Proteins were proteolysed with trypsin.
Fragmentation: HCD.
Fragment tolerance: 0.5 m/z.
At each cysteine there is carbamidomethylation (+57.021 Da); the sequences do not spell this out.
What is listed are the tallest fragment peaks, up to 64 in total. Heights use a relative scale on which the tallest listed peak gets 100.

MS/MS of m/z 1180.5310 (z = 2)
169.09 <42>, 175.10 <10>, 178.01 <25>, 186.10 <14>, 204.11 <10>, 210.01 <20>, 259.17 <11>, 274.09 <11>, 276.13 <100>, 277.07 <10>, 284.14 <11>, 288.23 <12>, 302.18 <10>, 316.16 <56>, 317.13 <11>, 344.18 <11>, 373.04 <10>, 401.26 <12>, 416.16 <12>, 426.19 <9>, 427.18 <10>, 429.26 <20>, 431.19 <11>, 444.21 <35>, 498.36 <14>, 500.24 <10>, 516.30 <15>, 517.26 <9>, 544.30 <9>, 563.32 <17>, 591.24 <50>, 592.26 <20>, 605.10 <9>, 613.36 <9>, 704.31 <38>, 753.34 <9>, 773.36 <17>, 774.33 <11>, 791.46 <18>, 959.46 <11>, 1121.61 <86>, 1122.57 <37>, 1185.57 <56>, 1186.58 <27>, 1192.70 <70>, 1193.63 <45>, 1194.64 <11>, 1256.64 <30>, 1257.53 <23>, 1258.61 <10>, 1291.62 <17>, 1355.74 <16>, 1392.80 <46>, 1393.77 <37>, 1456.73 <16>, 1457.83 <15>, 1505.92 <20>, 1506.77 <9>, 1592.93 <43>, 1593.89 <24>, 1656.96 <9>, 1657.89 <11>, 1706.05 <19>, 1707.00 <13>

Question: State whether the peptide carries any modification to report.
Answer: Affirmative: oxidation on M16.

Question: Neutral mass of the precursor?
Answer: The value is 2359.047 Da, the product of (m/z − 1.00728) and 2.

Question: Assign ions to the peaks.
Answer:
175.10: y1+ +R
959.46: y8+
1185.57: y10+ +PE
1256.64: y11+ +A
1355.74: y12+ +V
1456.73: y13+ +T
1656.96: y15+ +SI
373.04: b3+ +CDP
444.21: b4+ +A
591.24: b5+ +F
704.31: b6+ +L
791.46: b7+ +S
259.17: y2-NH3+
426.19: b4-H2O+
427.18: b4-NH3+
773.36: b7-H2O+
416.16: a4+
563.32: a5+
276.13: b2+ or y2+
592.26: b5+ 13C
1186.58: y10+ 13C
1257.53: y11+ 13C
1457.83: y13+ 13C
1657.89: y15+ 13C

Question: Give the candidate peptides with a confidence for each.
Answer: CDPAFLSITVAPENYM[Oxidation]GSDTR 0.99

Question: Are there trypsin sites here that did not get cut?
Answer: No missed sites.

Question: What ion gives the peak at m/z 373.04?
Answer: At m/z 373.04: b3+, corresponding to the first 3 residues (CDP), charge 1+.